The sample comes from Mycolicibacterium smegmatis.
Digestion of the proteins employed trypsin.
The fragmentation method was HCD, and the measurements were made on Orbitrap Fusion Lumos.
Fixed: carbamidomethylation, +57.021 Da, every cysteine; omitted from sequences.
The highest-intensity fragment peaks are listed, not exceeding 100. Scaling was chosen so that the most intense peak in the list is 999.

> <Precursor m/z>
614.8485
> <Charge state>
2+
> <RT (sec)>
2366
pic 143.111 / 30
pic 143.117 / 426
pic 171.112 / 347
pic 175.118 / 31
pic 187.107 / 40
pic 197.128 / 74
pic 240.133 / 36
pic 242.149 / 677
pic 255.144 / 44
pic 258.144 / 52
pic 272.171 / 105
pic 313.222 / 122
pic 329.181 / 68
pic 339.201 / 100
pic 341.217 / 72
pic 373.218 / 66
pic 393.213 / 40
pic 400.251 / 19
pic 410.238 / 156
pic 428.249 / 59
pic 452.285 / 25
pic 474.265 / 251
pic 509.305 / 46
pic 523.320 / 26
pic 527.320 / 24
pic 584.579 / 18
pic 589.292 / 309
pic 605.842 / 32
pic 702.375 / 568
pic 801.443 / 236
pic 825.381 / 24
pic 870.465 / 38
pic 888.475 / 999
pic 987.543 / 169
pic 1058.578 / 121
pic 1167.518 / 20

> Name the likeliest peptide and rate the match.
- GIAVSVLDTTPR (firm)

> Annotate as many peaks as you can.
y8 (888.475), b3 (242.149), y6 (702.375), a2 (143.117), b2 (171.112), y5 (589.292), y4 (474.265), y7 (801.443), y9 (987.543), b5-H2O (410.238), a4 (313.222), y10 (1058.578), y2 (272.171), b4 (341.217), y3 (373.218), b5 (428.249), int AVS (258.144), b6-H2O (509.305), y2-NH3 (255.144), int VS (187.107), y8-H2O (870.465), int AVS-H2O (240.133), precursor-H2O++ (605.842), y1 (175.118), b6 (527.320), a5 (400.251)

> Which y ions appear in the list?
y1, y2, y3, y4, y5, y6, y7, y8, y9 and y10.

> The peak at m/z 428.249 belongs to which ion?
Peak m/z 428.249 -> b5: the first 5 residues (GIAVS), charge 1+.

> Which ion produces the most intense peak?
It is y8 at m/z 888.475: the last 8 residues (SVLDTTPR), charge 1+.